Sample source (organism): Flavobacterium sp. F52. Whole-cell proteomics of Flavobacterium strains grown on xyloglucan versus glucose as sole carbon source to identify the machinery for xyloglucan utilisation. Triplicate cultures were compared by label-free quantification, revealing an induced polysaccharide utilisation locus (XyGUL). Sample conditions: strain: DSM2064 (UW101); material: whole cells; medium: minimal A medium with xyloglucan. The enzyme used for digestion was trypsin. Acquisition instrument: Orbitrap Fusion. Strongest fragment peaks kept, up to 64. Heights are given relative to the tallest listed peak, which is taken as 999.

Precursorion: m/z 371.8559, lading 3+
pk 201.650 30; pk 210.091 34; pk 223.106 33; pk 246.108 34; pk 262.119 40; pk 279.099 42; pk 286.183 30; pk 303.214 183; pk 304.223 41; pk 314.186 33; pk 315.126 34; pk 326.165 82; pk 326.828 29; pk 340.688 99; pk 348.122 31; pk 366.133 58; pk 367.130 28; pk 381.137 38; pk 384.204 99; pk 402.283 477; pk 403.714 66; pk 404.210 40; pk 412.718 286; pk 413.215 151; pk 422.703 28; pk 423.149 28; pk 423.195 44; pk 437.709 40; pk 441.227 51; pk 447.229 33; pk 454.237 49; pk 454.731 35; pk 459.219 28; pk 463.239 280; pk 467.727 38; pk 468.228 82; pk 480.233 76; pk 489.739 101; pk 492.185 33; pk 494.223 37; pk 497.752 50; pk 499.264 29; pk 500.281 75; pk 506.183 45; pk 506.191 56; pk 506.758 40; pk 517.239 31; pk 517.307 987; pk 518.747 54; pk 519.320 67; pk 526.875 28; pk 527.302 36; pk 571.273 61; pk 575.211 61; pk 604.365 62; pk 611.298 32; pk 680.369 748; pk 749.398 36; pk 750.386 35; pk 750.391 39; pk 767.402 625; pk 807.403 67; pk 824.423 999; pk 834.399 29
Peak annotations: y2+ +KR = 303.21, y3+ +V = 402.28, y4+ +D = 517.31, y5+ +Y = 680.37, y5++ = 340.69, y6+ +S = 767.40, y6++ = 384.20, y7+ +G = 824.42, y7++ = 412.72, y8++ +T = 463.24, y9++ +S = 506.76, y2-NH3+ = 286.18, y4-NH3+ = 500.28, y6-H2O+ = 749.40, y7-NH3+ = 807.40, y7-H2O++ = 403.71, y8-H2O++ = 454.24, y8-NH3++ = 454.73, y9-H2O++ = 497.75, internal STG = 246.11, internal YD = 279.10, internal GSYD = 423.15
Best hit: TSTGSYDVKR
Probability correct: 99%
PTMs: none
Formula: C46H76N14O18
Mass error: -0.3 ppm
Share of listed intensity explained: 73%
Cleavages seen: 8 of 9
Measured neutral mass: 1112.546 Da
Stretches of unproven order: K9-R10